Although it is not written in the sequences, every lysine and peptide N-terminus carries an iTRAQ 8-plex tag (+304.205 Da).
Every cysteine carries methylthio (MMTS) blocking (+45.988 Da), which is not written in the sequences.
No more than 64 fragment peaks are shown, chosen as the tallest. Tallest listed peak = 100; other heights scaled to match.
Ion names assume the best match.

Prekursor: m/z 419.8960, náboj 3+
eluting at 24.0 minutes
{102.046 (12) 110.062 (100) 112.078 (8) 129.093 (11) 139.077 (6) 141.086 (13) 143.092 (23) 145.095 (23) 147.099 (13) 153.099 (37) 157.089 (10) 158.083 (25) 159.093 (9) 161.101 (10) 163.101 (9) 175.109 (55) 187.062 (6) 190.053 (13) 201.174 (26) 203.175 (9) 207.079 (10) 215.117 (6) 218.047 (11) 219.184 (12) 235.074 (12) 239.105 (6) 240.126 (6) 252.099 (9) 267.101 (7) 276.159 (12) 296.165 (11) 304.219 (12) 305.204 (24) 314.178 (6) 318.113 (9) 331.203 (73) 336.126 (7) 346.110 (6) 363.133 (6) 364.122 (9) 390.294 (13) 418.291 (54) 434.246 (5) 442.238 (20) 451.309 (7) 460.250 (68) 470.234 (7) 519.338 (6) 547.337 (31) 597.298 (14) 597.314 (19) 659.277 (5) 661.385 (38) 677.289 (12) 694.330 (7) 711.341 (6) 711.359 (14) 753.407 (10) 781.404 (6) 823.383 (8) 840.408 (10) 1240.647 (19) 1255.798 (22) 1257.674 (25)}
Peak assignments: 314.178 y3-NH3; 331.203 y3; 390.294 a1; 418.291 b1; 442.238 y4-H2O; 460.250 y4; 519.338 a2; 547.337 b2; 597.314 y5; 661.385 b3; 694.330 y6-NH3; 711.359 y6; 781.404 b4-NH3; 823.383 y7-NH3; 840.408 y7
Proposed sequence: IENHEGVR
Match probability: 0.90
Elemental formula: C46[13C]7H88N17[15N]O17
Mass error: -9.4 ppm
Matched intensity: 34%
From protein: Pyruvate kinase PKM (PKM, P14618)
Residues: 271-278
Organism: Homo sapiens
Neutral mass: 1256.666 Da

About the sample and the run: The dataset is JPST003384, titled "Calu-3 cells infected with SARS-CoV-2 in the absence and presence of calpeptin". The sample comes from Homo sapiens. Sample details: strain: Calu-3; material: cells. Enzyme: trypsin. Instrument = TripleTOF 5600.